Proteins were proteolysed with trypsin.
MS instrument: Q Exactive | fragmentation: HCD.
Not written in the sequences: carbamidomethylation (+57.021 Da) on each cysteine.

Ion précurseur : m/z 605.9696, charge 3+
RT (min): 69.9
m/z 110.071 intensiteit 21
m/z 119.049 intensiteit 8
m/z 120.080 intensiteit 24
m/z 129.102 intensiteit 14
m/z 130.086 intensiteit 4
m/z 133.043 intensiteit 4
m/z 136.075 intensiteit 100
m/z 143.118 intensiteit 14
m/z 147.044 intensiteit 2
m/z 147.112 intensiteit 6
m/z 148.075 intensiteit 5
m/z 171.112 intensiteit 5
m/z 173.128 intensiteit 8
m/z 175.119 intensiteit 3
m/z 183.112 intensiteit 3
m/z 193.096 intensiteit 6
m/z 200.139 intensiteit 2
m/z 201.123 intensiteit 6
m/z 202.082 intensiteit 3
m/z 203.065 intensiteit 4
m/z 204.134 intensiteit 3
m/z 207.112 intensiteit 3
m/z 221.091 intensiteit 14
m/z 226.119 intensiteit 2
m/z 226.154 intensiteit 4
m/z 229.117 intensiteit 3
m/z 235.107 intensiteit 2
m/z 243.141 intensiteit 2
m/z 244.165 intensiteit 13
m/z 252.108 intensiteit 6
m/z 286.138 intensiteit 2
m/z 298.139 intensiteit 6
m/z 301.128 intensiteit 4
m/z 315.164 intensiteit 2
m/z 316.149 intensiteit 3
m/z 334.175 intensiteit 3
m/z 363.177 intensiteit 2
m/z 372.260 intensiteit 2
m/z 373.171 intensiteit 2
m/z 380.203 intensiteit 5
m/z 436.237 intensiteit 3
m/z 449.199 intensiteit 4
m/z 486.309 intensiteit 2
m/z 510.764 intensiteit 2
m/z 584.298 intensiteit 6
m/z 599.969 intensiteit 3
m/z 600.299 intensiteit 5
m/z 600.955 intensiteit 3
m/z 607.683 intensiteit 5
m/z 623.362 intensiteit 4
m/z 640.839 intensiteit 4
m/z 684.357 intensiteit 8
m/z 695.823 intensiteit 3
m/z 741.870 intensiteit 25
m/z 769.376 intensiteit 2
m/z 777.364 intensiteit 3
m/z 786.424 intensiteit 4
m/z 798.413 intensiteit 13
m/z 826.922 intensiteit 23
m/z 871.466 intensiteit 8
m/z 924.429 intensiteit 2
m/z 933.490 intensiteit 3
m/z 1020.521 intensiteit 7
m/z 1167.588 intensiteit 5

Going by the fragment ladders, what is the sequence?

The neutral mass is 1814.887 Da for the 3+ precursor at m/z 605.9696.

Reading from the C-terminal end, the y series starts at water plus a proton (19.018):
y1 147.112: +128.094 = K
y2 244.165: +97.053 = P
y3 372.260: +128.095 = K
y5 623.362: +251.102 = a gap, perhaps H + N
y6 786.424: +163.062 = Y
y7 933.490: +147.066 = F
y8 1020.521: +87.031 = S
y9 1167.588: +147.067 = F
From the last y ion to the intact peptide (MH+): 648.31 = a gap that this step does not resolve

The b-ion series, read from the N-terminus, with a start of 1.007 (one proton):
b2 221.091: +220.084 = a gap, perhaps G + Y
b3 334.175: +113.084 = L/I
b4 449.199: +115.024 = D

From b 449.199, y 1167.588 and the neutral mass: 200.11 = a gap, perhaps L/I + S, or T + V

Combined: [gap 220.084]LD[gap 200.11]FSFY[gap 251.102]KPK. These steps give only the mass of each gap. Leu and Ile weigh the same, so both are written L.

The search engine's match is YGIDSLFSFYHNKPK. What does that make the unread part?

The gap of 220.084 is YG, calculated 220.085.
The gap of 200.11 is SL, calculated 200.116.
The gap of 251.102 is HN, calculated 251.102.
Whole peptide: calculated 1814.899 Da, measured 1814.887.

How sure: 99%
Peaks accounted for: imm. H 110.071, imm. F 120.080, y1-18 129.102, y1-17 130.086, imm. Y 136.075, GI-28 internal 143.118, y1 147.112, GI internal 171.112, SL-28 internal 173.128, SL-18 internal 183.112, a2 193.096, SL internal 201.123, DS internal 203.065, FS-28 internal 207.112, b2 221.091, y2-18 226.154, ID internal 229.117, FS internal 235.107, y2 244.165, HN internal 252.108, GID internal 286.138, IDS-18 internal 298.139, YH internal 301.128, IDS internal 316.149, b3 334.175, y3 372.260, GIDS internal 373.171, HNK internal 380.203, b4 449.199, y8^2 510.764, y9^2 584.298, precursor-18^3 599.969, precursor-17^3 600.299, y5 623.362, y10^2 640.839, y11^2 684.357, y12^2 741.870, y6 786.424, y13^2 798.413, y14^2 826.922, y7 933.490, y8 1020.521, y9 1167.588